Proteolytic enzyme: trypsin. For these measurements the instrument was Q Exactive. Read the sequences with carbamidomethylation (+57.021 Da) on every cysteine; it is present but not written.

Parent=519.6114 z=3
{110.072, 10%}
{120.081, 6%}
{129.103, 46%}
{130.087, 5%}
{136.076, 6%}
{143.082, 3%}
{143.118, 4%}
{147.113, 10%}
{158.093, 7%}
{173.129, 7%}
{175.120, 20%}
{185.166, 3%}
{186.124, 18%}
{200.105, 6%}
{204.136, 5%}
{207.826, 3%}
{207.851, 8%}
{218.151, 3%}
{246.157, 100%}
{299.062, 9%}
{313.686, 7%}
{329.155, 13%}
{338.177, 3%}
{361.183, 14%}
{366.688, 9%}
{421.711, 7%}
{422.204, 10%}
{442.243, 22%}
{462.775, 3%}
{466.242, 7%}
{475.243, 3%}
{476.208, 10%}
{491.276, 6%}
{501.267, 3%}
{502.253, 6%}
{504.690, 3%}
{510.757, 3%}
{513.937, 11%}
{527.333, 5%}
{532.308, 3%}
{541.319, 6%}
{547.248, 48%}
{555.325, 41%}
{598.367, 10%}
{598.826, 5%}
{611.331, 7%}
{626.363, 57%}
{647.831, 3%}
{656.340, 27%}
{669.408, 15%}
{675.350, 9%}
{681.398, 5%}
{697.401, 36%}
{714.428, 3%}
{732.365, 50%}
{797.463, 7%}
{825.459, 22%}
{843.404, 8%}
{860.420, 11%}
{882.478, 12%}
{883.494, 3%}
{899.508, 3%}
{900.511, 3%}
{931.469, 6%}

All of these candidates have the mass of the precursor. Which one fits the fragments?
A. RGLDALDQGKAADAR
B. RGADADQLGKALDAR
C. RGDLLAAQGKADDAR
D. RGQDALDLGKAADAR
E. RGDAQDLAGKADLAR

Candidate C, RGDLLAAQGKADDAR. The b and y ion matches total 10 for A, 5 for B, 22 for C, 5 for D and 4 for E.

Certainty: 99%
Peak identities: 246.16 y2, 626.36 b6, 732.37 y7, 547.25 y5, 555.33 b5, 697.40 b7, 656.34 b13^2, 825.46 b8, 442.24 b4, 175.12 y1, 186.12 int GK, 669.41 a7, 361.18 y3, 329.16 b3, 882.48 b9, 860.42 y8, 513.94 precursor-NH3^3, 422.20 y8-NH3^2, 476.21 y4, 598.37 a6, 675.35 y6, 366.69 y7^2, 843.40 y8-NH3, 313.69 b6^2, 158.09 y1-NH3, 421.71 y8-H2O^2, 797.46 a8, 200.11 int AQ, 541.32 b11^2, 931.47 y9, 598.83 b12^2, 527.33 a5, 143.08 int AA, 647.83 b13-NH3^2, 338.18 y6^2, 532.31 b11-H2O^2